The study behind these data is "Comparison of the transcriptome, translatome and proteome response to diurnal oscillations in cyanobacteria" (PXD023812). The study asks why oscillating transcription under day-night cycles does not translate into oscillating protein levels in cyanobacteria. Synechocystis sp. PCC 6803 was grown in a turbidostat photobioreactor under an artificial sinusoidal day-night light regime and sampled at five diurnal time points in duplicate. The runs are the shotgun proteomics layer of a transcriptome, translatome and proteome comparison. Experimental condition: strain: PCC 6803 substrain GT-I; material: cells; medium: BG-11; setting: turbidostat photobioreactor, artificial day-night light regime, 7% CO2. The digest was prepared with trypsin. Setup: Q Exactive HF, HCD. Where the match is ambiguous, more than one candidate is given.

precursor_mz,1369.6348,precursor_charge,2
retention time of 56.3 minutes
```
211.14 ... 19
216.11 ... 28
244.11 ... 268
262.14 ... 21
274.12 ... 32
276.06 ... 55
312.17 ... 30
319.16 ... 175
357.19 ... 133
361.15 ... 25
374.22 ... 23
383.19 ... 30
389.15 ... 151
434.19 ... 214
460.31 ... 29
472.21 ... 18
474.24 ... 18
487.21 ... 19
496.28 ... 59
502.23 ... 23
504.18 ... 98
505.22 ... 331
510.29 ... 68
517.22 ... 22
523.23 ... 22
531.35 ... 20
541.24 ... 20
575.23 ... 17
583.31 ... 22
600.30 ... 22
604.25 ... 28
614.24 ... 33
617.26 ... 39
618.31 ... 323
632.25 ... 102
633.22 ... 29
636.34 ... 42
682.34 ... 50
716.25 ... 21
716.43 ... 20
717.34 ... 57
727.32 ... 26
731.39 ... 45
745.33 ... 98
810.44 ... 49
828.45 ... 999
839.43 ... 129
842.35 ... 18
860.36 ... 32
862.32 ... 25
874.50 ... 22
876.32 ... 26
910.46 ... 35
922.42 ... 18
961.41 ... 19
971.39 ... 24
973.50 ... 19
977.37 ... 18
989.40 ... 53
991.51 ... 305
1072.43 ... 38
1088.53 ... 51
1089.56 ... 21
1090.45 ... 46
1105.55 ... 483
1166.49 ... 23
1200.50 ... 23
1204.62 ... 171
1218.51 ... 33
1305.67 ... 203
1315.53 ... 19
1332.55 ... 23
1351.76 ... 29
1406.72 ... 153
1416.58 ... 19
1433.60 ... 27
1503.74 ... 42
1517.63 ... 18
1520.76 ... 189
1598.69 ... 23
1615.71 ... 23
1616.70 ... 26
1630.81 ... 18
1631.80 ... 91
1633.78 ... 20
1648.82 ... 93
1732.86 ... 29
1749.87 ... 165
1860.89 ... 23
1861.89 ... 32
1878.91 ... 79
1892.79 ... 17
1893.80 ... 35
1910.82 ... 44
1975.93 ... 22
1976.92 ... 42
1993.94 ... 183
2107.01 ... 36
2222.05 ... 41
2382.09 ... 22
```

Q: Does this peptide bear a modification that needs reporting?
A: Yes, it is modified: carbamidomethylation on C4.

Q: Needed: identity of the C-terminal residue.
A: Lysine, K.

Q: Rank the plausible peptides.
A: GWIC[+57.0215]DIDETQNTTVNYPILADGDK
Certainty: 0.99

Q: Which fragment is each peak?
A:
ion	m/z
y2 +DK	262.14
y3 +G	319.16
y4 +D	434.19
y5 +A	505.22
y6 +L	618.31
y7 +I	731.39
y8 +P	828.45
y9 +Y	991.51
y10 +N	1105.55
y11 +V	1204.62
y12 +T	1305.67
y13 +T	1406.72
y14 +N	1520.76
y15 +Q	1648.82
y16 +T	1749.87
y17 +E	1878.91
y18 +D	1993.94
y19 +I	2107.01
y20 +D	2222.05
y21 +C[+57.0215]	2382.09
b2 +GW	244.11
b3 +I	357.19
b4 +C[+57.0215]	517.22
b5 +D	632.25
b6 +I	745.33
b7 +D	860.36
b8 +E	989.40
b9 +T	1090.45
b10 +Q	1218.51
b11 +N	1332.55
b12 +T	1433.60
b16	1910.82
y5-H2O	487.21
y6-H2O	600.30
y8-H2O	810.44
y9-H2O	973.50
y10-NH3	1088.53
y14-NH3	1503.74
y15-H2O	1630.81
y15-NH3	1631.80
y17-H2O	1860.89
y17-NH3	1861.89
y18-H2O	1975.93
y18-NH3	1976.92
b5-H2O	614.24
b6-H2O	727.32
b7-H2O	842.35
b8-H2O	971.39
b9-H2O	1072.43
b10-H2O	1200.50
b11-NH3	1315.53
b12-NH3	1416.58
b13-NH3	1517.63
b14-H2O	1615.71
b14-NH3	1616.70
b16-NH3	1893.80
a2	216.11
a5	604.25
a6	717.34
a8	961.41
internal PI	211.14
internal IC[+57.0215]	274.12
internal C[+57.0215]D	276.06
internal IC[+57.0215]D	389.15
internal VNYP	474.24
internal IC[+57.0215]DI	502.23
internal C[+57.0215]DID	504.18
internal PILAD	510.29
internal WIC[+57.0215]D	575.23

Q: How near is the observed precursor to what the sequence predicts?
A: Error in ppm: +0.3 (calculated m/z 1369.6343).

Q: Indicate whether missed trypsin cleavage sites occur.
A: Missed cleavages: none.

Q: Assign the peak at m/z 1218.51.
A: The peak at m/z 1218.51 comes from b10, that is, the first 10 residues (GWICDIDETQ), charge 1+.